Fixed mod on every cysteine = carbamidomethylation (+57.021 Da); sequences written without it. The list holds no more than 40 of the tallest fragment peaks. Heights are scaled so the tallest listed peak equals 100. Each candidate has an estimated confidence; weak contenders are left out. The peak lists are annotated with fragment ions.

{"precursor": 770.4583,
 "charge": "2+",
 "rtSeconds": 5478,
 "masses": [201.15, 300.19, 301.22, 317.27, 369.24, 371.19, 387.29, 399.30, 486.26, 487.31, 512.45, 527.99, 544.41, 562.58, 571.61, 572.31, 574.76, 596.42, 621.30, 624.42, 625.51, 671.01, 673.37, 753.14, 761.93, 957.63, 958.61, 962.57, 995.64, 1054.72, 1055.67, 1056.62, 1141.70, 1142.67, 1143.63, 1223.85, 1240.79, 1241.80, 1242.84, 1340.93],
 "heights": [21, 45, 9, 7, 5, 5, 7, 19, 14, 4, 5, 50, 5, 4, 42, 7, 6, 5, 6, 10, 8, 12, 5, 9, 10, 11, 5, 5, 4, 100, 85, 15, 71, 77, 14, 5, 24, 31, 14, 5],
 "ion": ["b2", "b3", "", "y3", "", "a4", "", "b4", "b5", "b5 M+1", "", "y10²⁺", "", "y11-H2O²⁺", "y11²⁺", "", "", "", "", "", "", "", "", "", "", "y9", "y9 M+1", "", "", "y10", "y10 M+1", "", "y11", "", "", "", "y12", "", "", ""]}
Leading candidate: SLVVSPGQQTLLGLK
Chance of being right: 0.90
Modifications: none
Monoisotopic mass: 1538.9032 Da
Mass error: -0.7 ppm
Share of listed intensity explained: 65%
Bonds covered: 6 of 14
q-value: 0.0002
Observed mass: 1538.902 Da

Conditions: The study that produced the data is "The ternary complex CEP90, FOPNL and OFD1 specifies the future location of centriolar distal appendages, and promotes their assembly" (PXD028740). The sample is from Homo sapiens. The protease here was trypsin. The fragmentation method was CID, and the measurements were made on Orbitrap Fusion. Expect fragment mass errors of up to 0.5 m/z.